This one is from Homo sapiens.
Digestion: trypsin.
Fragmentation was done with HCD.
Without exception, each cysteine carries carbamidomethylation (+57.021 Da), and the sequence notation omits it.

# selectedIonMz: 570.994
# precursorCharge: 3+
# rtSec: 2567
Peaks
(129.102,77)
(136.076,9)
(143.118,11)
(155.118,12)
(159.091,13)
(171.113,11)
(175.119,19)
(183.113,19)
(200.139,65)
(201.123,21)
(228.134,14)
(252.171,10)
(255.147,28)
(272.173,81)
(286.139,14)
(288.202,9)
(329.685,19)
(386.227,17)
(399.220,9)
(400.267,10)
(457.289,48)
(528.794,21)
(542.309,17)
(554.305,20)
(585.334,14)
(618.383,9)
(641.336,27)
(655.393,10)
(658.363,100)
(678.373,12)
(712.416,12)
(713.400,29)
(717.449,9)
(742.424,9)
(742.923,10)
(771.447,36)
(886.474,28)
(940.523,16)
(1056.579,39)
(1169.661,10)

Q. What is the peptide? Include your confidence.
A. NLKWIGLDLSNGKPR
Chance of being right: 0.99
Also possible: none

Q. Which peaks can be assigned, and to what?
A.
mz,ion
175.119,y1+
272.173,y2+
400.267,y3+
457.289,y4+
658.363,y6+
329.685,y6++
771.447,y7+
386.227,y7++
886.474,y8+
1056.579,y10+
528.794,y10++
1169.661,y11+
585.334,y11++
678.373,y12++
742.424,y13++
228.134,b2+
542.309,b4+
655.393,b5+
712.416,b6+
940.523,b8+
255.147,y2-NH3+
554.305,y5-NH3+
641.336,y6-NH3+
200.139,a2+
143.118,internal IG-CO
171.113,internal IG
183.113,internal LS-H2O
201.123,internal LS
286.139,internal GLD
159.091,imm W
742.923,y13++ iso1

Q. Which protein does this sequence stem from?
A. T-complex protein 1 subunit alpha (TCP1, P17987), residues 482 to 496.

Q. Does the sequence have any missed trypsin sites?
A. Yes: after K3 (1 in all).

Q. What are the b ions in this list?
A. b2, b4, b5, b6 and b8.

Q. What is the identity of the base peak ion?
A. The peak at m/z 658.363 belongs to y6+, i.e. the last 6 residues (SNGKPR), charge 1+.